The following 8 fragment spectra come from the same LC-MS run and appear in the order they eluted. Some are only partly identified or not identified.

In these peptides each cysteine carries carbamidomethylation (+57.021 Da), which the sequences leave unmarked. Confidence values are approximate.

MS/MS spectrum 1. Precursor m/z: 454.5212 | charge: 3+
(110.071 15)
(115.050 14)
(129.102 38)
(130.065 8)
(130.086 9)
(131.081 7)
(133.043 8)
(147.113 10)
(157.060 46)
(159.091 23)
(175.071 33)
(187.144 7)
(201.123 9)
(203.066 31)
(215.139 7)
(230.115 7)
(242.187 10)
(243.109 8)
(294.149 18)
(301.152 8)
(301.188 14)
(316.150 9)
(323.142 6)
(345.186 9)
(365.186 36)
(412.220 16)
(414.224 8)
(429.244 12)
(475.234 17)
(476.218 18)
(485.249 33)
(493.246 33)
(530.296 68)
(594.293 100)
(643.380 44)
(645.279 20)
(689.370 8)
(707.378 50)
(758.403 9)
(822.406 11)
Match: NQQCWCGSGHK
Confidence: probable
Calculated monoisotopic mass: 1360.5401 Da
From protein: Conserved protein (Rv1944c, P95270)
Order not shown by the fragments: N1-Q2, Q3-W5, G7-H10
Ions assigned:
(110.071 15) immonium H
(115.050 14) ?
(129.102 38) y1-H2O
(130.065 8) ?
(130.086 9) y1-NH3
(131.081 7) ?
(133.043 8) immonium C(cam)
(147.113 10) y1
(157.060 46) ?
(159.091 23) immonium W
(175.071 33) ?
(187.144 7) ?
(201.123 9) ?
(203.066 31) ?
(215.139 7) ?
(230.115 7) ?
(242.187 10) ?
(243.109 8) b2
(294.149 18) ?
(301.152 8) ?
(301.188 14) ?
(316.150 9) ?
(323.142 6) y6^2
(345.186 9) ?
(365.186 36) ?
(412.220 16) ?
(414.224 8) ?
(429.244 12) ?
(475.234 17) ?
(476.218 18) ?
(485.249 33) y5
(493.246 33) ?
(530.296 68) ?
(594.293 100) ?
(643.380 44) ?
(645.279 20) y6
(689.370 8) ?
(707.378 50) ?
(758.403 9) ?
(822.406 11) ?
Probable co-eluting peptide: SDLTQAM[Oxidation]K (2+), giving 203.066 -> b2; 294.149 -> y2; 316.150 -> b3; 365.186 -> y3; 493.246 -> y4; 594.293 -> y5; 707.378 -> y6; 822.406 -> y7

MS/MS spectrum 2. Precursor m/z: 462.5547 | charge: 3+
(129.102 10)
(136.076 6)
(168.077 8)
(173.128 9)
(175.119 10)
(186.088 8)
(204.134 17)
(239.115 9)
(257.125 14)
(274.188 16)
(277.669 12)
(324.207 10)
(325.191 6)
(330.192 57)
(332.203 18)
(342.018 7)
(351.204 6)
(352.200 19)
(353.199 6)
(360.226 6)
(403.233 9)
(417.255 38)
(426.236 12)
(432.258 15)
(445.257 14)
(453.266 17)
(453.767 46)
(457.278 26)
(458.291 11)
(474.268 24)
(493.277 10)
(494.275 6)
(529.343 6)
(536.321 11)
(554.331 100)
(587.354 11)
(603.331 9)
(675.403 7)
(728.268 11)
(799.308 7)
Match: M[Oxidation]AHDEQALAEVR
Confidence: probable
Calculated monoisotopic mass: 1384.6405 Da
From protein: Possible integral membrane protein (Rv1779c, O53930)
Order not shown by the fragments: M1-Q6
Ions assigned:
(129.102 10) ?
(136.076 6) ?
(168.077 8) ?
(173.128 9) ?
(175.119 10) y1
(186.088 8) ?
(204.134 17) ?
(239.115 9) ?
(257.125 14) ?
(274.188 16) y2
(277.669 12) ?
(324.207 10) ?
(325.191 6) ?
(330.192 57) ?
(332.203 18) ?
(342.018 7) ?
(351.204 6) ?
(352.200 19) ?
(353.199 6) ?
(360.226 6) ?
(403.233 9) y3
(417.255 38) ?
(426.236 12) ?
(432.258 15) ?
(445.257 14) ?
(453.266 17) ?
(453.767 46) ?
(457.278 26) ?
(458.291 11) ?
(474.268 24) y4
(493.277 10) ?
(494.275 6) ?
(529.343 6) ?
(536.321 11) ?
(554.331 100) ?
(587.354 11) y5
(603.331 9) ?
(675.403 7) ?
(728.268 11) b6
(799.308 7) b7
Probable co-eluting peptide: QGALPPGVGK (2+), giving 186.088 -> b2; 204.134 -> y2; 257.125 -> b3; 360.226 -> y4; 457.278 -> y5; 554.331 -> y6

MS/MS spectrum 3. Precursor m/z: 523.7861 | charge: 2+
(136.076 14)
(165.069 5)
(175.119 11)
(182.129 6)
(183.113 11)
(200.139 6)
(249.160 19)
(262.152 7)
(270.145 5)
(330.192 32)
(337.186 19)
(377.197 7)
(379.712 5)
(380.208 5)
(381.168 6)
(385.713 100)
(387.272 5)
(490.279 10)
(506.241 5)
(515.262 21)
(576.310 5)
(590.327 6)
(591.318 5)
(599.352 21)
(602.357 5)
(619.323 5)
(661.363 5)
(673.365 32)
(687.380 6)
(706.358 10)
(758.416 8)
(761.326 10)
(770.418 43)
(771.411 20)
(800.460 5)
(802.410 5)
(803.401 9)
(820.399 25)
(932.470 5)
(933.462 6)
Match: YLPPTNSVR
Confidence: secure
Calculated monoisotopic mass: 1045.5556 Da
From protein: Trehalose monomycolate exporter MmpL3 (mmpL3, P9WJV5)
Order not shown by the fragments: Y1-L2, T5-V8
Ions assigned:
(136.076 14) immonium Y
(165.069 5) ?
(175.119 11) y1
(182.129 6) ?
(183.113 11) ?
(200.139 6) ?
(249.160 19) a2
(262.152 7) ?
(270.145 5) ?
(330.192 32) ?
(337.186 19) y6^2
(377.197 7) y7-NH3^2
(379.712 5) ?
(380.208 5) ?
(381.168 6) ?
(385.713 100) y7^2
(387.272 5) ?
(490.279 10) ?
(506.241 5) ?
(515.262 21) ?
(576.310 5) y5
(590.327 6) ?
(591.318 5) ?
(599.352 21) ?
(602.357 5) ?
(619.323 5) ?
(661.363 5) ?
(673.365 32) y6
(687.380 6) ?
(706.358 10) ?
(758.416 8) ?
(761.326 10) ?
(770.418 43) y7
(771.411 20) ?
(800.460 5) ?
(802.410 5) ?
(803.401 9) ?
(820.399 25) ?
(932.470 5) ?
(933.462 6) ?
Probable co-eluting peptide: QVNSELMAR (2+), giving 490.279 -> y4; 619.323 -> y5; 706.358 -> y6; 820.399 -> y7

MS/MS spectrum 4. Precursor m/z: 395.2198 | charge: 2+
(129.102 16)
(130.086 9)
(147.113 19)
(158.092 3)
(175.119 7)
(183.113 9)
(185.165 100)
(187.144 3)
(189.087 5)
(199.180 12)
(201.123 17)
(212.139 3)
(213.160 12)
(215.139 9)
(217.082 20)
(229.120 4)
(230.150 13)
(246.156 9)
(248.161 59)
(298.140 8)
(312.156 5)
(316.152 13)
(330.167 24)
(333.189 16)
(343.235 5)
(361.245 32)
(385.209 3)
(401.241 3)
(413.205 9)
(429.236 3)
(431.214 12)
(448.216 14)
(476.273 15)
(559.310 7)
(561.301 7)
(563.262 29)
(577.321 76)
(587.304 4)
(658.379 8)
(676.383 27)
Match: IIGMEAR
Confidence: favoured
Close rivals: LDEAITK, outside chance
More than one sequence is compatible with the scan.
Ions assigned (first sequence):
(129.102 16) ?
(130.086 9) ?
(147.113 19) ?
(158.092 3) y1-NH3
(175.119 7) y1
(183.113 9) ?
(185.165 100) ?
(187.144 3) ?
(189.087 5) ?
(199.180 12) a2
(201.123 17) ?
(212.139 3) ?
(213.160 12) ?
(215.139 9) ?
(217.082 20) ?
(229.120 4) ?
(230.150 13) ?
(246.156 9) y2
(248.161 59) ?
(298.140 8) ?
(312.156 5) ?
(316.152 13) ?
(330.167 24) y6-NH3^2
(333.189 16) ?
(343.235 5) ?
(361.245 32) ?
(385.209 3) ?
(401.241 3) ?
(413.205 9) ?
(429.236 3) ?
(431.214 12) ?
(448.216 14) ?
(476.273 15) ?
(559.310 7) ?
(561.301 7) ?
(563.262 29) y5
(577.321 76) ?
(587.304 4) ?
(658.379 8) ?
(676.383 27) ?
Probable co-eluting peptide: LVTDLTK (2+), giving 147.113 -> y1; 213.160 -> b2; 248.161 -> y2; 361.245 -> y3; 429.236 -> b4; 476.273 -> y4; 577.321 -> y5; 676.383 -> y6

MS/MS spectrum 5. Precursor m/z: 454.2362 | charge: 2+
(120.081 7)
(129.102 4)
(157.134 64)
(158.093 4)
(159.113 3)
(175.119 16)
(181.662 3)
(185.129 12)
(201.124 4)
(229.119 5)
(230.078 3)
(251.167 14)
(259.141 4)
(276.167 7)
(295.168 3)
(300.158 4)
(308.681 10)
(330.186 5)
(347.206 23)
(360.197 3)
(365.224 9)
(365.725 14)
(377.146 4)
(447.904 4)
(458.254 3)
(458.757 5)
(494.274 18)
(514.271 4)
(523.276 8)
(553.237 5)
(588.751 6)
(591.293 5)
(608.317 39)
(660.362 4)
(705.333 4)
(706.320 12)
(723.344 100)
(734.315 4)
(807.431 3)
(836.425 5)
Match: ALDNFATR
Confidence: secure
Calculated monoisotopic mass: 906.4559 Da
From protein: Probable 1,4-alpha-glucan branching enzyme Rv3031 (Rv3031, P9WQ27)
Order not shown by the fragments: none
Ions assigned:
(120.081 7) immonium F
(129.102 4) ?
(157.134 64) a2
(158.093 4) y1-NH3
(159.113 3) ?
(175.119 16) y1
(181.662 3) ?
(185.129 12) b2
(201.124 4) internal LD-CO
(229.119 5) internal LD
(230.078 3) internal DN
(251.167 14) ?
(259.141 4) y2-NH3
(276.167 7) y2
(295.168 3) ?
(300.158 4) b3
(308.681 10) ?
(330.186 5) ?
(347.206 23) y3
(360.197 3) ?
(365.224 9) ?
(365.725 14) ?
(377.146 4) internal DNF
(447.904 4) ?
(458.254 3) ?
(458.757 5) ?
(494.274 18) y4
(514.271 4) ?
(523.276 8) ?
(553.237 5) ?
(588.751 6) ?
(591.293 5) y5-NH3
(608.317 39) y5
(660.362 4) ?
(705.333 4) y6-H2O
(706.320 12) y6-NH3
(723.344 100) y6
(734.315 4) ?
(807.431 3) ?
(836.425 5) y7

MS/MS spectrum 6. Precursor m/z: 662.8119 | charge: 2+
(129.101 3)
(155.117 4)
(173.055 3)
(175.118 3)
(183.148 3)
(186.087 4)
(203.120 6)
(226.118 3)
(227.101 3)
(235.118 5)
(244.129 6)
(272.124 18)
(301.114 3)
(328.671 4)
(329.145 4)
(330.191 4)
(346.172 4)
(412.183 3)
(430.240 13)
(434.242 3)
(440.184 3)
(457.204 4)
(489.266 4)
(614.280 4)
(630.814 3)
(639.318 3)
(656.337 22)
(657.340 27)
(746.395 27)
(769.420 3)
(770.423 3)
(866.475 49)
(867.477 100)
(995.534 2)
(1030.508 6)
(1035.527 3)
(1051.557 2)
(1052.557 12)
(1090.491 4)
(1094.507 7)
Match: VMSGGM[Oxidation]PAAAFGGR
Confidence: uncertain
Ions assigned:
(129.101 3) ?
(155.117 4) ?
(173.055 3) ?
(175.118 3) y1
(183.148 3) ?
(186.087 4) ?
(203.120 6) a2
(226.118 3) ?
(227.101 3) ?
(235.118 5) ?
(244.129 6) ?
(272.124 18) ?
(301.114 3) ?
(328.671 4) ?
(329.145 4) ?
(330.191 4) ?
(346.172 4) ?
(412.183 3) ?
(430.240 13) ?
(434.242 3) ?
(440.184 3) ?
(457.204 4) ?
(489.266 4) ?
(614.280 4) ?
(630.814 3) precursor-CH4SO^2
(639.318 3) ?
(656.337 22) ?
(657.340 27) ?
(746.395 27) y8
(769.420 3) ?
(770.423 3) ?
(866.475 49) ?
(867.477 100) ?
(995.534 2) ?
(1030.508 6) y12-CH4SO
(1035.527 3) ?
(1051.557 2) ?
(1052.557 12) ?
(1090.491 4) ?
(1094.507 7) y12
Probable co-eluting peptide: DGVGQPLPEPASR (2+), giving 173.055 -> b2; 272.124 -> b3; 329.145 -> b4; 430.240 -> y4; 457.204 -> b5; 656.337 -> y6; 769.420 -> y7; 866.475 -> y8; 1051.557 -> y10

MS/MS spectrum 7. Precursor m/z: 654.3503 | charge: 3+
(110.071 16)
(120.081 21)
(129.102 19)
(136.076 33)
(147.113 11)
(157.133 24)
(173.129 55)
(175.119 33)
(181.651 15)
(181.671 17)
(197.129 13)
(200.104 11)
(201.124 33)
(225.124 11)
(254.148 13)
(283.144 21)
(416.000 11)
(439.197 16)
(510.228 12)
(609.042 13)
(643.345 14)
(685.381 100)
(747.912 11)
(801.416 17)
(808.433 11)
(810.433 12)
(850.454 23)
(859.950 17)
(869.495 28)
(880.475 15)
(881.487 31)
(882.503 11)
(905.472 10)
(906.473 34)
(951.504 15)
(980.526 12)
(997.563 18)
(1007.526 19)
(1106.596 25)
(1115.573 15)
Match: [Gln->pyro-Glu]-QLGANYTVLHHTQLLNR
Confidence: probable
Calculated monoisotopic mass: 1960.0279 Da
From protein: Probable iron-sulfur-binding reductase (Rv0338c, O33268)
Order not shown by the fragments: Q1-L2, G3-N5, Y6-H10, H11-N16
Ions assigned:
(110.071 16) immonium H
(120.081 21) ?
(129.102 19) ?
(136.076 33) immonium Y
(147.113 11) ?
(157.133 24) ?
(173.129 55) ?
(175.119 33) y1
(181.651 15) ?
(181.671 17) ?
(197.129 13) a2
(200.104 11) ?
(201.124 33) ?
(225.124 11) b2
(254.148 13) a3
(283.144 21) ?
(416.000 11) ?
(439.197 16) ?
(510.228 12) ?
(609.042 13) ?
(643.345 14) ?
(685.381 100) ?
(747.912 11) y12^2
(801.416 17) ?
(808.433 11) ?
(810.433 12) ?
(850.454 23) ?
(859.950 17) y15-H2O^2
(869.495 28) ?
(880.475 15) ?
(881.487 31) y7
(882.503 11) ?
(905.472 10) ?
(906.473 34) ?
(951.504 15) ?
(980.526 12) ?
(997.563 18) ?
(1007.526 19) ?
(1106.596 25) ?
(1115.573 15) ?

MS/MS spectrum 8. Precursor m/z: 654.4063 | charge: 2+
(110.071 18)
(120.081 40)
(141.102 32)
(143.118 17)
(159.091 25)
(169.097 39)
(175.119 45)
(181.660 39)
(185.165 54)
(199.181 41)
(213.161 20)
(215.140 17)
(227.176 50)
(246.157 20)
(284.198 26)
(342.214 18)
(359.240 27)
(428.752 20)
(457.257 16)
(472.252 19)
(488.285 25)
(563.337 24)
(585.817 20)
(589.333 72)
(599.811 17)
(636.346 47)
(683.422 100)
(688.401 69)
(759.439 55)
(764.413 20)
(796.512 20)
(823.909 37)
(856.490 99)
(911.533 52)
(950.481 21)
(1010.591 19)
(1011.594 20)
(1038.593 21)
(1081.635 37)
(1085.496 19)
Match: LLAVDIPALNLR
Confidence: secure
Calculated monoisotopic mass: 1306.7973 Da
From protein: Uncharacterized HTH-type transcriptional regulator Rv2282c (Rv2282c, P9WMF3)
Order not shown by the fragments: A3-V4, P7-L11
Ions assigned:
(110.071 18) ?
(120.081 40) ?
(141.102 32) ?
(143.118 17) ?
(159.091 25) ?
(169.097 39) ?
(175.119 45) y1
(181.660 39) ?
(185.165 54) ?
(199.181 41) a2
(213.161 20) ?
(215.140 17) ?
(227.176 50) b2
(246.157 20) ?
(284.198 26) internal LAV
(342.214 18) y6^2
(359.240 27) ?
(428.752 20) ?
(457.257 16) ?
(472.252 19) ?
(488.285 25) ?
(563.337 24) ?
(585.817 20) ?
(589.333 72) ?
(599.811 17) ?
(636.346 47) ?
(683.422 100) y6
(688.401 69) ?
(759.439 55) ?
(764.413 20) ?
(796.512 20) y7
(823.909 37) ?
(856.490 99) ?
(911.533 52) y8
(950.481 21) ?
(1010.591 19) ?
(1011.594 20) ?
(1038.593 21) ?
(1081.635 37) y10
(1085.496 19) ?

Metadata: Organism of origin: Mycobacterium tuberculosis H37Rv. Peptides were produced with trypsin as the protease. Spectra were acquired on Orbitrap Eclipse.